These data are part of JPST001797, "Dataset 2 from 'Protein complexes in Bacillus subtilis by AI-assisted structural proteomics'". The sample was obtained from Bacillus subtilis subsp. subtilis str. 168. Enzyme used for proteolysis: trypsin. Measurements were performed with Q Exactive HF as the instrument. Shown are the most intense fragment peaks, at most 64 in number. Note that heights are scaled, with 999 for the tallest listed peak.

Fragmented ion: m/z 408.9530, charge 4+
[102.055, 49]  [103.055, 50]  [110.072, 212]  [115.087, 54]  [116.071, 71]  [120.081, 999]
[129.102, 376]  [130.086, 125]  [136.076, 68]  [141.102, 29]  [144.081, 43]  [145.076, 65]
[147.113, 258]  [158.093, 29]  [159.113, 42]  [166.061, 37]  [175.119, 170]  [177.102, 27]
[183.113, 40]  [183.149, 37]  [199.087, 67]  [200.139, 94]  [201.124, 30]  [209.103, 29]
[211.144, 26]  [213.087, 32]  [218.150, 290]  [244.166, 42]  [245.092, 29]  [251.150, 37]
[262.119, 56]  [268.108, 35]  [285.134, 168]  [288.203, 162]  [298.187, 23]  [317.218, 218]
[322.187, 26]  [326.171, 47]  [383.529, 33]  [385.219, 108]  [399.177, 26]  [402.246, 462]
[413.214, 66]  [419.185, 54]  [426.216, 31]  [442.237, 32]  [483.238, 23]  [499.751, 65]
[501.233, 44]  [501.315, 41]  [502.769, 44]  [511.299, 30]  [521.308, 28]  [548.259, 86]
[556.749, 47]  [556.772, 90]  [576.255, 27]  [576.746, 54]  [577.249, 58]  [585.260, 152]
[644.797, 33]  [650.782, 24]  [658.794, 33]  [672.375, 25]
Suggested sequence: FHNETAHFQGFVAK (99%)
Elemental formula: C76H105N21O20 | Matched intensity: 58% | Backbone bonds with an ion: 9 of 13 | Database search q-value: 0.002 | From protein: Putative monooxygenase YcnE (ycnE, P94425) | Taxon: Bacillus subtilis | Order taken from the database: F1-H2, E4-T5, A6-H7, F8-Q9
Annotated peaks: 102.055 (immonium E); 110.072 (immonium H); 120.081 (immonium F); 129.102 (y1-H2O); 130.086 (y1-NH3); 147.113 (y1); 159.113 (y3++); 200.139 (y2-H2O); 201.124 (y2-NH3); 209.103 (internal AH); 218.150 (y2); 285.134 (b2); 317.218 (y3); 399.177 (b3); 419.185 (b7++); 502.769 (y9++); 521.308 (y5); 556.749 (b9++); 576.255 (b10-H2O++); 576.746 (b10-NH3++); 577.249 (b10-NH3++ iso1); 585.260 (b10++); 658.794 (b11++)